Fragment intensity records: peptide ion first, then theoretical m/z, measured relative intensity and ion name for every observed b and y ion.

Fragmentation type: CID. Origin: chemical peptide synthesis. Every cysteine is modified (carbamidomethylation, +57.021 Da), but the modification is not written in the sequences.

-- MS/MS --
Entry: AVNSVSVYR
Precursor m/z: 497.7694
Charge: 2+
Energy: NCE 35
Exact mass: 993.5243
524.283 100 = y4
824.426 88 = y7
623.351 49 = y5
710.383 32 = y6
412.717 31 = y7^2
372.188 22 = b4
471.256 22 = b5
171.113 18 = b2
338.182 17 = y2
175.119 14 = y1
285.156 11 = b3
820.420 11 = b8
437.251 10 = y3
462.251 7 = y8^2
558.288 3 = b6
657.357 3 = b7

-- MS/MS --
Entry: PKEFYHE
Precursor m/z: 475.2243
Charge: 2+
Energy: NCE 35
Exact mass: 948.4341
401.698 100 = b6^2
724.294 89 = y5
226.155 30 = b2
426.698 24 = y6^2
595.251 22 = y4
285.119 19 = y2
355.198 15 = b3
448.183 15 = y3
852.389 14 = y6
665.329 13 = b5
802.388 11 = b6
502.266 4 = b4
148.060 3 = y1

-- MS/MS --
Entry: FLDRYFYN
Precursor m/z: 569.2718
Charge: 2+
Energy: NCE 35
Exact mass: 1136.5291
1005.483 100 = b7
842.420 75 = b6
877.384 46 = y6
296.124 30 = y2
695.351 20 = b5
503.245 15 = b7^2
532.288 11 = b4
261.160 10 = b2
443.193 9 = y3
762.357 8 = y5
606.256 6 = y4
376.187 5 = b3
421.713 4 = b6^2
495.738 4 = y7^2
990.468 3 = y7
348.179 1 = b5^2
439.196 1 = y6^2

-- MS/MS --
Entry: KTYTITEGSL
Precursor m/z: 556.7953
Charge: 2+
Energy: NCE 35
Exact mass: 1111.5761
607.345 100 = b5
506.246 91 = y5
981.489 38 = b9
491.248 26 = b9^2
837.435 25 = b7
708.393 24 = b6
894.457 15 = b8
405.198 13 = y4
494.261 12 = b4
720.377 12 = y7
619.330 11 = y6
276.155 9 = y3
393.213 7 = b3
219.134 6 = y2
883.441 5 = y8
230.150 2 = b2
447.732 2 = b8^2
354.700 1 = b6^2

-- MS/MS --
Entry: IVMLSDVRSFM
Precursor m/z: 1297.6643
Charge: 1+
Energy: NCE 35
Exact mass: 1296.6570
639.328 100 = y5
914.513 16 = b8
1148.613 11 = b10
1001.545 6 = b9
754.355 4 = y6
1085.512 4 = y9
540.260 3 = y4
659.343 3 = b6
758.412 3 = b7
954.471 2 = y8
841.387 1 = y7
1184.580 1 = y10

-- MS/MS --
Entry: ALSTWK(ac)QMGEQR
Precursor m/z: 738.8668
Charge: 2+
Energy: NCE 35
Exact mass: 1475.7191
729.393 100 = b6
489.242 31 = y4
646.806 26 = y10^2
918.446 25 = y7
620.282 22 = y5
748.341 20 = y6
988.492 16 = b8
603.290 14 = y9^2
1104.526 12 = y8
303.178 9 = y2
703.348 8 = y11^2
857.452 8 = b7
432.220 7 = y3
552.766 7 = y8^2
1174.556 7 = b10
1302.615 7 = b11
559.287 4 = b5
1205.573 4 = y9
1045.514 3 = b9
1292.605 3 = y10
373.208 2 = b4
374.674 2 = y6^2
494.750 2 = b8^2
523.260 2 = b9^2
272.160 1 = b3
429.229 1 = b7^2
459.727 1 = y7^2

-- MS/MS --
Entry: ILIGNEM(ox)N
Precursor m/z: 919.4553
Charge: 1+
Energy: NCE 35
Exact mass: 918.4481
693.287 100 = y6
787.402 41 = b7
580.203 40 = y5
640.366 18 = b6
806.371 8 = y7
511.324 7 = b5
523.182 5 = y4
397.281 3 = b4
409.139 3 = y3
280.096 2 = y2

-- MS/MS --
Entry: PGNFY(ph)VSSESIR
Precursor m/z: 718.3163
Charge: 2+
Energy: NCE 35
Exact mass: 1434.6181
678.342 100 = y6
1020.440 86 = y8
777.410 80 = y7
1167.508 52 = y9
659.223 35 = b5
591.310 30 = y5
375.235 27 = y3
758.291 27 = b6
269.124 21 = b3
669.790 17 = y11^2
504.278 16 = y4
1338.573 11 = y11
641.279 10 = y10^2
1061.398 10 = b9
1281.551 10 = y10
416.193 9 = b4
845.323 9 = b7
584.258 8 = y9^2
288.203 4 = y2
932.355 3 = b8
1148.430 3 = b10
389.209 2 = y7^2
1261.514 2 = b11

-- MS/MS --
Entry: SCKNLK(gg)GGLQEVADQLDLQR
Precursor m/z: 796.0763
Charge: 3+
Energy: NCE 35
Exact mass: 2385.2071
958.495 100 = y8
887.458 62 = y7
714.867 59 = b12^2
928.470 50 = b16^2
531.289 49 = y4
750.385 48 = b13^2
959.473 39 = b8
665.333 36 = b11^2
845.430 34 = b6
871.928 34 = b15^2
644.373 33 = y5
985.984 33 = b17^2
772.431 30 = y6
1057.564 29 = y9
1106.555 29 = b19^2
1042.526 24 = b18^2
416.262 20 = y3
600.811 20 = b10^2
771.400 18 = y14^2
603.292 16 = b5
1186.606 16 = y10
892.469 15 = y15^2
1072.557 15 = b9
536.782 9 = b9^2
303.178 8 = y2
657.836 8 = y11^2
807.899 8 = b14^2
1070.079 8 = y18^2
902.451 7 = b7
742.889 6 = y13^2
1006.032 5 = y17^2
248.070 4 = b2
479.751 4 = y8^2
490.208 4 = b4
1314.665 4 = y11
1329.658 3 = b11
376.165 2 = b3
423.219 2 = b6^2
529.285 2 = y9^2
593.807 2 = y10^2
949.010 2 = y16^2
1200.615 2 = b10
1428.726 2 = b12
386.719 1 = y6^2
444.233 1 = y7^2
714.378 1 = y12^2

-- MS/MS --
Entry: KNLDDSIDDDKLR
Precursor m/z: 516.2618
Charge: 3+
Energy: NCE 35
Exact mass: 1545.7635
709.842 100 = y12^2
761.379 46 = y6
481.251 32 = y8^2
538.765 28 = y9^2
652.820 25 = y11^2
266.166 24 = y4^2
323.680 23 = y5^2
381.193 22 = y6^2
673.315 20 = b6
646.352 18 = y5
596.278 17 = y10^2
586.283 14 = b5
288.203 13 = y2
416.298 12 = y3
208.653 11 = y3^2
531.325 10 = y4
471.256 6 = b4
901.426 6 = b8
437.735 5 = y7^2
786.399 5 = b7
1016.453 5 = b9
175.119 4 = y1
961.495 4 = y8
1191.549 4 = y10
874.463 3 = y7
1131.480 3 = b10
337.161 2 = b6^2
686.833 2 = b12^2
1076.522 2 = y9
243.145 1 = b2
356.229 1 = b3